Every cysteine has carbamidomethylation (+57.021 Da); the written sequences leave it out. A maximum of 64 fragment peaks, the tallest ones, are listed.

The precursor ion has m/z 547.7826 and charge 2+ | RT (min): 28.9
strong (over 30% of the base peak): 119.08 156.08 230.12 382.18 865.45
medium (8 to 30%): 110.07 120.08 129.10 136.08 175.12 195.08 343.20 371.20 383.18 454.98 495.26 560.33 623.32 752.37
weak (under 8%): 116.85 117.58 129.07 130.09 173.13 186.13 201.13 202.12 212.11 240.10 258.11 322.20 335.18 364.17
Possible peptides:
1. TQLEQLPEH: 99%
Modifications: none
Backbone bonds with an ion: 6 of 8
Organism: Homo sapiens
Peak identities:
mz,ion
156.08,y1
382.18,y3
495.26,y4
623.32,y5
752.37,y6
865.45,y7
230.12,b2
343.20,b3
364.17,y3-H2O
212.11,b2-H2O
202.12,a2
240.10,int EQ-H2O
258.11,int EQ
371.20,int QLE
110.07,imm. H

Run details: In terms of species, the sample is from Homo sapiens. Method used for fragmentation: HCD.